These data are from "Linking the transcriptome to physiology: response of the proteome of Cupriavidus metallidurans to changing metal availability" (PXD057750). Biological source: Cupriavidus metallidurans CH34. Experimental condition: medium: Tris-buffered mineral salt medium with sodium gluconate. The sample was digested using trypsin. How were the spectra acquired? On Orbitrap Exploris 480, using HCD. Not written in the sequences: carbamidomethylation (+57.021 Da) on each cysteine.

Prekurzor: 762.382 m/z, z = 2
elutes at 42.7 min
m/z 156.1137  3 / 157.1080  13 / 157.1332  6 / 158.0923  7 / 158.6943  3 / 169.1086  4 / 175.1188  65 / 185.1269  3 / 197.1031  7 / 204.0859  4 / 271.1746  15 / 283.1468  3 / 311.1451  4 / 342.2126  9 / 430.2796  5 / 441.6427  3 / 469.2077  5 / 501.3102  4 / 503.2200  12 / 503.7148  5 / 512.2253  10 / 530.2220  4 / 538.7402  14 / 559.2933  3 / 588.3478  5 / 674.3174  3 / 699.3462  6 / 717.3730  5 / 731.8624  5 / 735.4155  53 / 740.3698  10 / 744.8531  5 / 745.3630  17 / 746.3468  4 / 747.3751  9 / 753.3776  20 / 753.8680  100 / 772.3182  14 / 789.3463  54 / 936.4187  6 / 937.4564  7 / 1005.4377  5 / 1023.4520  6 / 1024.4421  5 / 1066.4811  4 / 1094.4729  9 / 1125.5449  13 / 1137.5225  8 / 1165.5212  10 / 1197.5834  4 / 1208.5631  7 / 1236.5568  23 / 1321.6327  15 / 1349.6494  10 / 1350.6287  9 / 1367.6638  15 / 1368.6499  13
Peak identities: 157.11 -> y1-H2O, 157.13 -> int(AL-CO), 158.09 -> y1-NH3, 175.12 -> y1, 185.13 -> int(AL), 197.10 -> b2-NH3, 271.17 -> y2-NH3, 311.15 -> b3-NH3, 342.21 -> y3-NH3, 430.28 -> y4, 469.21 -> b5-NH3, 501.31 -> y5, 503.22 -> b10-H2O²⁺, 503.71 -> b10-NH3²⁺, 512.23 -> b10²⁺, 538.74 -> b11-H2O²⁺, 588.35 -> y6, 674.32 -> b7, 735.42 -> y7, 753.38 -> p-H2O²⁺, 753.87 -> p-NH3²⁺, 772.32 -> b8-NH3, 789.35 -> b8, 936.42 -> b9, 937.46 -> y9, 1005.44 -> b10-H2O, 1023.45 -> b10, 1094.47 -> b11, 1125.54 -> y11, 1137.52 -> a12, 1165.52 -> b12, 1208.56 -> a13, 1236.56 -> b13, 1349.65 -> b14, 1350.63 -> y14-NH3, 1367.66 -> y14
Leading candidate: RGNASTSDFSAAALR [99%]
Bonds covered: 11 of 14
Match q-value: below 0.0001
Observed mass: 1522.749 Da